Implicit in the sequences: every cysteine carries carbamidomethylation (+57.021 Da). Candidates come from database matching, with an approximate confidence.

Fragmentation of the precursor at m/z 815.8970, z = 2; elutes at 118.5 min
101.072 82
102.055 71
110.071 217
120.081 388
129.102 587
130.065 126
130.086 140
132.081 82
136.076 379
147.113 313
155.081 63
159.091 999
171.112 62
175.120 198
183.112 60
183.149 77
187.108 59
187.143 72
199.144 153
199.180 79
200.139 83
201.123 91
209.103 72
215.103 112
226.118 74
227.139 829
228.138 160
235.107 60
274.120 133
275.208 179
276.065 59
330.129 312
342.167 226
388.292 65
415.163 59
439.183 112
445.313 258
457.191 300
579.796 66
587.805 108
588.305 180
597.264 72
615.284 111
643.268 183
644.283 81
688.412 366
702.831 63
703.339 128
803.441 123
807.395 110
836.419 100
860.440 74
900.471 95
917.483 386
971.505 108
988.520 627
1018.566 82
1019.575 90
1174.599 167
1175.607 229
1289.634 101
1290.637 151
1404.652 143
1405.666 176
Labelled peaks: 147.113 (y1+), 275.208 (y2+), 388.292 (y3+), 445.313 (y4+), 688.412 (y6+), 803.441 (y7+), 917.483 (y8+), 988.520 (y9+), 1174.599 (y10+), 587.805 (y10++), 1289.634 (y11+), 1404.652 (y12+), 702.831 (y12++), 227.139 (b2+), 342.167 (b3+), 457.191 (b4+), 643.268 (b5+), 129.102 (y1-H2O+), 130.086 (y1-NH3+), 439.183 (b4-H2O+), 199.144 (a2+), 171.112 (int GL), 187.108 (int VD-CO), 215.103 (int VD), 330.129 (int VDD), 159.091 (Imm-W), 1175.607 (y10+ isotope), 1290.637 (y11+ isotope), 1405.666 (y12+ isotope)
Sequence: [+27.9949]-VVDDWANDGWGLKK
P(correct): 0.80
Alternative assignments: none

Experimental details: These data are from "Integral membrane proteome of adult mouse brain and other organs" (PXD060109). The sample analysed here came from Mus musculus. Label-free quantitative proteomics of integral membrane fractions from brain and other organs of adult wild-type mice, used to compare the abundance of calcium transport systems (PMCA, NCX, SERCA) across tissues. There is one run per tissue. Experimental condition: genotype: wild type; material: intestine; extract: integral membrane fraction (carbonate-extracted); time: adult. Digested with trypsin.